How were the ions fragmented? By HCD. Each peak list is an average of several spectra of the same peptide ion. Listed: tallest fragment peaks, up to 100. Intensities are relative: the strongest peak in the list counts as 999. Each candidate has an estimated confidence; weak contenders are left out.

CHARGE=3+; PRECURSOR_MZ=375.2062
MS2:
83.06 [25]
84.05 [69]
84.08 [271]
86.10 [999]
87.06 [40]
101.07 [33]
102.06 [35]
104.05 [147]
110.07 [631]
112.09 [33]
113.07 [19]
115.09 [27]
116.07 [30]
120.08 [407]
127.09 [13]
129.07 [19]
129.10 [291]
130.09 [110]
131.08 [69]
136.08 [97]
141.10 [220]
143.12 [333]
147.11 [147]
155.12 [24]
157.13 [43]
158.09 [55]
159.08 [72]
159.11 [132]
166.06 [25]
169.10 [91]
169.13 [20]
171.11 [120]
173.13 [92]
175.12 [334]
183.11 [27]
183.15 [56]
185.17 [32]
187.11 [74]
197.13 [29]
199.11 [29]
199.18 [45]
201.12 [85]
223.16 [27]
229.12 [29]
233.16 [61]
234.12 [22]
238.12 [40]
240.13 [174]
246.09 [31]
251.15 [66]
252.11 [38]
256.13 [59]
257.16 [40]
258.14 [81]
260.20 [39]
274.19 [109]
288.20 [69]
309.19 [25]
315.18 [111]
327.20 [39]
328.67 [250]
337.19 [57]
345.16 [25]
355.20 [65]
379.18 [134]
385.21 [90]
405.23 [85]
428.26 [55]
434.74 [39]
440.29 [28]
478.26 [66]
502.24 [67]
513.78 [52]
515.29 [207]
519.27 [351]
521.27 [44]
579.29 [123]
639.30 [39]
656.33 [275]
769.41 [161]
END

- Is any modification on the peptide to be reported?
  Nope.

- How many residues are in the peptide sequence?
  Peptide length = 10 residues.

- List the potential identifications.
  1) PASVLHNMVR [0.99]

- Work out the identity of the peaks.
  175.12 y1, 274.19 y2, 405.23 y3, 519.27 y4, 656.33 y5, 328.67 y5++, 769.41 y6, 385.21 y6++, 434.74 y7++, 478.26 y8++, 513.78 y9++, 169.10 b2, 256.13 b3, 355.20 b4, 158.09 y1-NH3, 257.16 y2-NH3, 502.24 y4-NH3, 639.30 y5-NH3, 238.12 b3-H2O, 337.19 b4-H2O, 141.10 a2, 327.20 a4, 131.08 internal AS-CO, 159.08 internal AS, 159.11 internal SV-CO, 187.11 internal SV, 223.16 internal LH-CO, 240.13 internal ASV-H2O, 246.09 internal NM, 251.15 internal LH, 252.11 internal HN, 258.14 internal ASV, 345.16 internal NMV, 86.10 L/I immonium, 87.06 N immonium, 104.05 M immonium, 110.07 H immonium, 112.09 R-NH3 immonium

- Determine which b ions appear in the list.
  b2, b3 and b4.

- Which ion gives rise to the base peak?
  m/z 86.10 represents L/I immonium, namely the immonium ion of leucine or isoleucine.